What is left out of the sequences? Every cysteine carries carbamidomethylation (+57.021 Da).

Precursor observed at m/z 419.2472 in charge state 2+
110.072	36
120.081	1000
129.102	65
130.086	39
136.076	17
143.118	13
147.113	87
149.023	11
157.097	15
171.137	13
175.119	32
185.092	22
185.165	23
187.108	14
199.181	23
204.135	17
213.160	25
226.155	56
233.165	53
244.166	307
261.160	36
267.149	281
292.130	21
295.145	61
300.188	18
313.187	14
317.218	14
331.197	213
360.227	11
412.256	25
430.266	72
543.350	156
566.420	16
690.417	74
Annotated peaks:
- 147.113: y_1
- 244.166: y_2
- 331.197: y_3
- 430.266: y_4
- 543.350: y_5
- 690.417: y_6
- 295.145: b_2
- 129.102: y_1-H2O
- 130.086: y_1-NH3
- 226.155: y_2-H2O
- 313.187: y_3-H2O
- 412.256: y_4-H2O
- 267.149: a_2
- 157.097: internal SP-CO
- 185.092: internal SP
- 185.165: internal IV-CO
- 187.108: internal VS
- 213.160: internal IV
- 233.165: internal FI-CO
- 261.160: internal FI
- 360.227: internal FIV
- 120.081: F immonium
Leading candidate: FFIVSPK (confidence 99%)
Modifications: none
Precursor error: +0.3 ppm
Explained intensity: 92%
Bonds covered: 6 of 6
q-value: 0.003
Stretches of unproven order: none

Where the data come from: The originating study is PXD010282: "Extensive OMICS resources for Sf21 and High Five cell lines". The study covers Spodoptera frugiperda and Trichoplusia ni. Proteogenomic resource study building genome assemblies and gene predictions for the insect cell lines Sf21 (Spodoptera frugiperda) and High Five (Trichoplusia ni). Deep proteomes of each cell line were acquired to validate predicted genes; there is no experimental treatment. Proteins were subjected to digestion with trypsin. Note that fragments of known charge are reported as if singly charged.